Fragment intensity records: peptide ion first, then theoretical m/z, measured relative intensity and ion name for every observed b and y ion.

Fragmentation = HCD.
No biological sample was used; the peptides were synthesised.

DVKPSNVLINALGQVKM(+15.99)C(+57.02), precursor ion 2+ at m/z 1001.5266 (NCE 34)
179.0485	15	y(1)
215.1026	9	b(2)
326.0839	86	y(2)
343.1976	9	b(3)
440.2504	10	b(4)
454.1789	100	y(3)
483.7846	4	b(9)^2+
527.2824	8	b(5)
540.8060	4	b(10)^2+
553.2473	34	y(4)
576.3246	13	b(11)^2+
641.3253	7	b(6)
661.3774	1	b(13)^2+
681.3058	7	y(5)
738.3273	36	y(6)
740.3937	17	b(7)
830.4315	7	y(15)^2+
851.4114	16	y(7)
853.4778	15	b(8)
894.4789	8	y(16)^2+
912.5060	4	b(17)^2+
944.0132	3	y(17)^2+
966.5618	12	b(9)
1036.4915	27	y(9)
1080.6047	5	b(10)
1149.5754	14	y(10)
1151.6418	11	b(11)
1262.6595	16	y(11)
1264.7260	6	b(12)
1321.7474	3	b(13)
1361.7279	4	y(12)
1449.8060	8	b(14)
1475.7709	3	y(13)
1548.8744	5	b(15)
1562.8029	3	y(14)
1659.8557	23	y(15)
1676.9694	2	b(16)

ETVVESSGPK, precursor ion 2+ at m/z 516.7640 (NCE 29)
231.0975	12	b(2)
244.1656	5	y(2)
301.1870	5	y(3)
330.1660	5	b(3)
352.1847	11	y(7)^2+
388.2191	6	y(4)
401.7189	5	y(8)^2+
429.2344	1	b(4)
475.2511	36	y(5)
604.2937	100	y(6)
703.3621	90	y(7)
802.4305	39	y(8)
903.4782	3	y(9)

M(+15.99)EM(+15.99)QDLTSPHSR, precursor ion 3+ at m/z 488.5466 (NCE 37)
175.1190	13	y(1)
200.1086	17	y(3)^2+
248.6350	46	y(4)^2+
262.1510	20	y(2)
277.0853	12	b(2)
292.1510	9	y(5)^2+
342.6748	5	y(6)^2+
399.2099	31	y(3)
424.1207	10	b(3)
496.2627	100	y(4)
552.1793	4	b(4)
583.2947	61	y(5)
667.2062	20	b(5)
684.3423	52	y(6)
780.2903	1	b(6)
797.4265	12	y(7)
912.4534	12	y(8)
1040.5120	4	y(9)

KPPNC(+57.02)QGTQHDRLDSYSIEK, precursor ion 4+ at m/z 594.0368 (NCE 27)
147.1128	18	y(1)
226.1550	12	b(2)
276.1554	6	y(2)
299.1443	4	b(5)^2+
363.1736	3	b(6)^2+
391.6843	3	b(7)^2+
437.2507	5	b(4)
442.2082	4	b(8)^2+
454.8931	4	y(11)^3+
476.2715	3	y(4)
497.5793	3	y(12)^3+
506.2375	3	b(9)^2+
531.2619	4	y(13)^3+
549.9267	14	b(14)^3+
550.2690	14	y(14)^3+
555.7931	5	y(9)^2+
574.7669	4	b(10)^2+
592.9552	3	y(15)^3+
597.2814	4	b(5)
613.3066	8	y(10)^2+
639.3348	1	y(5)
646.2988	5	y(16)^3+
662.3025	8	b(17)^3+
681.8361	32	y(11)^2+
684.3131	4	y(17)^3+
716.6640	82	y(18)^3+
725.3399	3	b(6)
726.3668	12	y(6)
743.0114	18	b(19)^3+
745.8654	21	y(12)^2+
749.0150	100	y(19)^3+
782.3614	4	b(7)
796.3892	8	y(13)^2+
824.8999	23	y(14)^2+
867.9025	1	b(15)^2+
883.4091	3	b(8)
888.9292	4	y(15)^2+
949.4341	1	b(16)^2+
968.9445	3	y(16)^2+
992.9501	12	b(17)^2+
1011.4677	3	b(9)
1025.9659	1	y(17)^2+
1049.4922	5	b(18)^2+

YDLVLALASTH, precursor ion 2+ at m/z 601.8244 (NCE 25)
156.0768	6	y(1)
257.1244	6	y(2)
279.0975	34	b(2)
344.1565	17	y(3)
392.1816	66	b(3)
415.1936	24	y(4)
462.7793	4	y(9)^2+
491.2500	35	b(4)
528.2776	30	y(5)
599.3148	62	y(6)
604.3341	12	b(5)
675.3712	12	b(6)
712.3988	100	y(7)
788.4553	5	b(7)
811.4672	30	y(8)
859.4924	3	b(8)
924.5513	18	y(9)
1039.5782	5	y(10)

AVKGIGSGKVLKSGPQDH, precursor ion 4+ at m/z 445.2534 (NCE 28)
156.0768	18	y(1)
171.1128	16	b(2)
248.6112	9	y(4)^2+
271.1037	5	y(2)
277.1219	4	y(5)^2+
299.2078	4	b(3)
320.6379	4	y(6)^2+
356.2292	4	b(4)
370.2085	2	y(10)^3+
384.6854	9	y(7)^2+
389.2156	2	y(11)^3+
418.2263	4	y(12)^3+
428.2662	4	b(14)^3+
437.2335	7	y(13)^3+
469.3133	2	b(5)
474.9282	4	y(14)^3+
490.7616	14	y(9)^2+
493.9353	30	y(15)^3+
496.2150	9	y(4)
505.8215	2	b(11)^2+
536.6337	100	y(16)^3+
541.6457	5	b(17)^3+
553.2365	11	y(5)
554.8091	2	y(10)^2+
569.6564	5	y(17)^3+
569.8690	4	b(12)^2+
583.3198	4	y(11)^2+
626.8359	4	y(12)^2+
640.2686	25	y(6)
655.3466	30	y(13)^2+
711.8886	4	y(14)^2+
740.3994	18	y(15)^2+
768.3635	7	y(7)
881.4476	5	y(8)